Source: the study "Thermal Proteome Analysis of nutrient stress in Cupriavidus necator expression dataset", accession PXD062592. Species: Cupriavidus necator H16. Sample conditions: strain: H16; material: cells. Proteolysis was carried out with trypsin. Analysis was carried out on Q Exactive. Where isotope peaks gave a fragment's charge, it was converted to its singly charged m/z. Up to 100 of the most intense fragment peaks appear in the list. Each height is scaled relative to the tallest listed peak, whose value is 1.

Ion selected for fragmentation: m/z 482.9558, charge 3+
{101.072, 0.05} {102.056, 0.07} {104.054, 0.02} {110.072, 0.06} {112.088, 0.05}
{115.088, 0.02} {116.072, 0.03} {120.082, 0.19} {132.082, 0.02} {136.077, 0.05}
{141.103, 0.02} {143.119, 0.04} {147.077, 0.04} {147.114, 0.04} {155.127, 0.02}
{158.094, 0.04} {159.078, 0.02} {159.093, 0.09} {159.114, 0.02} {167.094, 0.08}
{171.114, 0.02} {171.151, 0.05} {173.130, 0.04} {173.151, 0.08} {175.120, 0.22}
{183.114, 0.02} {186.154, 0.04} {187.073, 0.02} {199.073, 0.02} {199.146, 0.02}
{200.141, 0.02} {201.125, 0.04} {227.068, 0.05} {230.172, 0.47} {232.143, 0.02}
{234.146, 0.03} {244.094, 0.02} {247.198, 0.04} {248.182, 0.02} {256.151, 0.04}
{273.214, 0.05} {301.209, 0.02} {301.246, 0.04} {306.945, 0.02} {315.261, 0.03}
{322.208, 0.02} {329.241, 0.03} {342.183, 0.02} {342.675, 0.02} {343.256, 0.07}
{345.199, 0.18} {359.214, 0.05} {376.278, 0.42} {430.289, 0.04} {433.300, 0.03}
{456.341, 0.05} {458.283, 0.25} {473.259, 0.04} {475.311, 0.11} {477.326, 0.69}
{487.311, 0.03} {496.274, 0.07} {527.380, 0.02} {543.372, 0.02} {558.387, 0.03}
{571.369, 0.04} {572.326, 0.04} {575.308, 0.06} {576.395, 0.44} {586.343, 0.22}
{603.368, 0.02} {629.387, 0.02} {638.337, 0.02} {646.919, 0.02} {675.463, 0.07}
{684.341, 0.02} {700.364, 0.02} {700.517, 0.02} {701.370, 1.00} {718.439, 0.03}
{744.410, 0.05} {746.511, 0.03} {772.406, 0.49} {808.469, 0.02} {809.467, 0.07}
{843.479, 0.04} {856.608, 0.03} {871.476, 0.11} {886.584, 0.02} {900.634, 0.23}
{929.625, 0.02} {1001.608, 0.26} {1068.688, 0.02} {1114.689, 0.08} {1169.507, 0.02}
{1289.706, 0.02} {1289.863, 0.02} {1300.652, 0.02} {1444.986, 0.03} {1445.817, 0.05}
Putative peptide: (tmt)-DLQDAVVTK(tmt) [firm, 99%]
Calculated mass: 1445.8495 Da
Mass error: -2.7 ppm
Matched intensity: 59%
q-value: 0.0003
Residues whose order the peaks leave open: none
Peaks accounted for:
101.072,immonium Q
143.119,internal AV-CO
159.078,internal DA-CO
171.114,internal AV
171.151,internal VV-CO
173.130,internal VT-CO
183.114,internal VT-H2O
187.073,internal DA
199.146,internal VV
201.125,internal VT
230.172,intact tag
244.094,internal QD
345.199,b1
376.278,y1
430.289,a2
458.283,b2
477.326,y2
558.387,y3-H2O
576.395,y3
586.343,b3
675.463,y4
684.341,b4-NH3
701.370,b4
744.410,a5
772.406,b5
843.479,a6
871.476,b6